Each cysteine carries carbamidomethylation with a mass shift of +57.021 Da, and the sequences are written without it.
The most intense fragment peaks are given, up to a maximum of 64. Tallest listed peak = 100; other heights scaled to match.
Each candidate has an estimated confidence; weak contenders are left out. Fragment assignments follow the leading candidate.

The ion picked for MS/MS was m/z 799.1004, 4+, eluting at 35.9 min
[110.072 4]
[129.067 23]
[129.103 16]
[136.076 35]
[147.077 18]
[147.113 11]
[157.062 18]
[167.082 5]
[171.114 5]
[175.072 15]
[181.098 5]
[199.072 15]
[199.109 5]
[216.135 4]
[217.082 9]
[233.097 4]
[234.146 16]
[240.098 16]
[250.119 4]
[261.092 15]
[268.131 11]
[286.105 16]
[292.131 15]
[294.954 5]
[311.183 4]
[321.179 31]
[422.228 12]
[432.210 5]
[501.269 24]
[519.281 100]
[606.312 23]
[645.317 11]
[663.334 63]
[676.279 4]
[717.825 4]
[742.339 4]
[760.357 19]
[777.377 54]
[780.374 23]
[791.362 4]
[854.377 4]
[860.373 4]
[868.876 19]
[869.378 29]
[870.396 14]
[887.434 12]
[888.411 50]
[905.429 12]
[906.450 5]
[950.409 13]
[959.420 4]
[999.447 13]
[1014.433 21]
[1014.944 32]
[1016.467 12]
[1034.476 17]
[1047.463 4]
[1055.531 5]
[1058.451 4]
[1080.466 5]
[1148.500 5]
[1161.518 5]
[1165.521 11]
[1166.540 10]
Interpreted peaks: immonium H (110.072); y1-H2O (129.103); immonium Y (136.076); a2 (147.077); y1 (147.113); b2-H2O (157.062); int(GI) (171.114); b2 (175.072); int(PT-H2O) (181.098); int(SE-H2O) (199.072); int(PT) (199.109); y2-H2O (216.135); int(SE) (217.082); int(ME-CO) (233.097); y2 (234.146); int(ME) (261.092); b3-H2O (286.105); int(QY) (292.131); y3 (321.179); y4 (422.228); y5-H2O (501.269); y5 (519.281); y6 (606.312); y7 (663.334); y8-NH3 (760.357); y8 (777.377); b16²⁺ (868.876); b16²⁺ M+1 (869.378); y9-H2O (887.434); y9-NH3 (888.411); y9 (905.429); b17²⁺ (950.409); b18²⁺ (1014.433); y10-H2O (1016.467); y10 (1034.476); y11-NH3 (1148.500); y11 (1165.521)
Best candidate: SSESGIEEELHHESGQYQMEQNGSPTSSK isolated at M+1
Estimated confidence: 0.90
Chemical formula: C129H198N38O55S | Monoisotopic mass: 3191.3585 Da | Share of listed intensity explained: 76% | Species: Homo sapiens | Observed mass: 3192.372 Da (M+1 peak) | Stretches of unproven order: E3-Q16

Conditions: Material from Homo sapiens was analysed. The fragments were produced by HCD.